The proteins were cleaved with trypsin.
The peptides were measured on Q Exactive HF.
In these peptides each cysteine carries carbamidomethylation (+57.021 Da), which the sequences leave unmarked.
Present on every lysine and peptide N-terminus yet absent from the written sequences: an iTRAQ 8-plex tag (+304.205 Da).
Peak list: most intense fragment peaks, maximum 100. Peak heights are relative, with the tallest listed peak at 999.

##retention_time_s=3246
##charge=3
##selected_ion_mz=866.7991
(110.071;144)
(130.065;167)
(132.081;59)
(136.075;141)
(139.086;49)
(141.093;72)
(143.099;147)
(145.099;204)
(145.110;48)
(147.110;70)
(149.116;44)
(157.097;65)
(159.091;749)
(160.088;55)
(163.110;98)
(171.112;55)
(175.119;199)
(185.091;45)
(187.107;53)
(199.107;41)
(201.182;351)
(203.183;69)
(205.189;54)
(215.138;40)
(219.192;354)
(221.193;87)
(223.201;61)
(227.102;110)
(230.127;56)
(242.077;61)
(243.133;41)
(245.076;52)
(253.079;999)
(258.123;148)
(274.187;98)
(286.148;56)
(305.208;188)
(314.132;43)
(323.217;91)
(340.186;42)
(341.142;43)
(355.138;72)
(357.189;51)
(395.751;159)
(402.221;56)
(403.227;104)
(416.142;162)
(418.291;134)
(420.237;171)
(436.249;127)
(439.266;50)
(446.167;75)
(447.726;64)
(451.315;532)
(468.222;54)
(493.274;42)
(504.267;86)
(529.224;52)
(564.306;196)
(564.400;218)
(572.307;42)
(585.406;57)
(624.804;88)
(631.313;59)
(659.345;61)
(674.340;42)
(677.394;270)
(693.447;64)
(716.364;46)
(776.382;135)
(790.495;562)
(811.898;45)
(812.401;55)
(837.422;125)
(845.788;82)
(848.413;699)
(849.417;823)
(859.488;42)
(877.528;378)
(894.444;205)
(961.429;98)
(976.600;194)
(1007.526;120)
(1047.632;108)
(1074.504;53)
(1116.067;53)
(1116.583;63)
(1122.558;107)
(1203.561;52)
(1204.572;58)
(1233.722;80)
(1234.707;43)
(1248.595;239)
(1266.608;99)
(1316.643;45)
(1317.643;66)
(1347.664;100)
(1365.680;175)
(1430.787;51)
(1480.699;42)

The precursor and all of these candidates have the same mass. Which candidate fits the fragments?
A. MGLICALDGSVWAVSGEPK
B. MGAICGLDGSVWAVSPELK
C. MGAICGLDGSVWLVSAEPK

B: MGAICGLDGSVWAVSPELK. The number of matched b and y ions is 3 for A, 20 for B and 13 for C.

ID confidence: secure
Ions assigned:
159.091  imm(W)
790.495  y4
451.315  y1
877.528  y5
677.394  b4
1248.595  b10-H2O
564.400  y2
894.444  b6
564.306  b3
976.600  y6
1365.680  b11
395.751  y4^2+
436.249  b1
837.422  b5
1007.526  b7
1047.632  y7
1122.558  b8
1347.664  b11-H2O
1266.608  b10
274.187  y2-NH3^2+
1233.722  y8
446.167  int CGLD
693.447  y3
357.189  int VWA
439.266  y5^2+
314.132  int SPE
493.274  b2
340.186  int PEL